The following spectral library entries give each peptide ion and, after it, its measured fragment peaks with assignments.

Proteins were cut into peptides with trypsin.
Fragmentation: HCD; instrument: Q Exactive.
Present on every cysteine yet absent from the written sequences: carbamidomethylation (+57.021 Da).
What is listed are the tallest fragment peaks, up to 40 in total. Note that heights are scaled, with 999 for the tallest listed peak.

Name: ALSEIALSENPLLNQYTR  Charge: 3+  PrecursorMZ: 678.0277
```
m=107.050;h=214
m=120.081;h=164
m=136.076;h=219 "imm. Y"
m=157.134;h=445 "a2"
m=160.042;h=138
m=163.112;h=790
m=169.134;h=451
m=173.128;h=999
m=175.120;h=230 "y1"
m=185.129;h=304 "b2"
m=201.123;h=954
m=210.026;h=477
m=237.147;h=125
m=239.308;h=119
m=249.160;h=215
m=276.942;h=149
m=303.376;h=194
m=314.209;h=201
m=370.917;h=112
m=383.192;h=304 "b4-H2O"
m=401.203;h=209 "b4"
m=439.224;h=201 "y3"
m=531.313;h=636
m=567.294;h=183 "y4"
m=585.321;h=178 "b6"
m=659.313;h=151 "y11-NH3 2+"
m=681.332;h=567 "y5"
m=794.415;h=795 "y6"
m=843.446;h=188
m=878.501;h=357
m=879.491;h=189
m=907.493;h=264 "y7"
m=972.471;h=361
m=973.461;h=147
m=1004.549;h=525 "y8"
m=1041.561;h=211
m=1071.568;h=168
m=1154.640;h=210
m=1967.375;h=170
```
Conf.: 99%

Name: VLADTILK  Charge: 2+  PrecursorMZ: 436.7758
```
m=110.072;h=42
m=120.081;h=118
m=129.102;h=96 "y1-H2O"
m=130.087;h=55 "y1-NH3"
m=147.113;h=117 "y1"
m=178.053;h=137
m=183.150;h=42
m=185.165;h=999 "a2"
m=187.144;h=39 "int(TI-CO)"
m=210.025;h=259
m=213.160;h=241 "b2"
m=215.139;h=56 "int(TI)"
m=226.020;h=85
m=233.165;h=35
m=242.187;h=50 "y2-H2O"
m=260.197;h=323 "y2"
m=267.109;h=32
m=270.109;h=115 "int(ADT-H2O)"
m=288.119;h=264 "int(ADT)"
m=300.156;h=39 "int(LAD)"
m=312.154;h=45 "int(DTI-H2O)"
m=324.131;h=32
m=330.167;h=41 "int(DTI)"
m=355.198;h=74
m=373.209;h=83
m=373.281;h=58 "y3"
m=383.192;h=214
m=400.230;h=51
m=401.201;h=270 "int(LADT)"
m=443.252;h=32 "int(DTIL)"
m=468.283;h=29
m=474.330;h=206 "y4"
m=486.294;h=78
m=496.275;h=88
m=514.287;h=108
m=589.357;h=125 "y5"
m=610.368;h=41
m=611.369;h=91
m=660.393;h=972 "y6"
m=773.477;h=370 "y7"
```
Conf.: 99%

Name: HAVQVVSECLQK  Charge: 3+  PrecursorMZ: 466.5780
```
m=101.071;h=117 "imm. Q"
m=102.055;h=99 "imm. E"
m=110.072;h=311 "imm. H"
m=120.081;h=167
m=129.103;h=296 "y1-H2O"
m=130.086;h=130 "y1-NH3"
m=133.043;h=178 "imm. C(cam)"
m=136.076;h=300
m=147.113;h=283 "y1"
m=178.054;h=288
m=181.109;h=103 "a2"
m=204.621;h=89
m=209.104;h=328 "b2"
m=210.025;h=999
m=217.083;h=81 "int(SE)"
m=218.619;h=168 "b4 2+"
m=257.160;h=85 "y2-H2O"
m=258.145;h=126 "y2-NH3"
m=260.198;h=144
m=274.122;h=82 "int(CL)"
m=286.104;h=109
m=290.161;h=134 "b3-H2O"
m=308.172;h=246 "b3"
m=325.201;h=131
m=377.112;h=255 "int(SEC)"
m=399.187;h=86
m=436.231;h=942 "b4"
m=490.198;h=76 "int(SECL)"
m=490.277;h=99
m=507.304;h=151 "a5"
m=514.262;h=168
m=518.267;h=80 "b5-NH3"
m=535.299;h=681 "b5"
m=548.284;h=243 "y4"
m=591.337;h=95
m=677.326;h=188 "y5"
m=764.363;h=698 "y6"
m=765.355;h=171
m=818.440;h=99
m=863.422;h=140 "y7"
```
Conf.: 99%

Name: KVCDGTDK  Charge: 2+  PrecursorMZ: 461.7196
```
m=129.103;h=999 "y1-H2O"
m=130.086;h=137 "y1-NH3"
m=147.113;h=278 "y1"
m=183.149;h=179
m=226.119;h=130
m=229.349;h=75
m=262.139;h=253 "y2"
m=298.154;h=92
m=349.173;h=174
m=359.028;h=184
m=420.208;h=280 "y4"
m=444.258;h=93
m=453.205;h=237 "prec-NH3 2+"
m=453.695;h=73
m=503.223;h=92 "b4"
m=506.763;h=91
m=535.238;h=176 "y5"
m=695.267;h=595 "y6"
m=776.310;h=121
m=794.335;h=564 "y7"
m=914.482;h=84
```
Conf.: 99%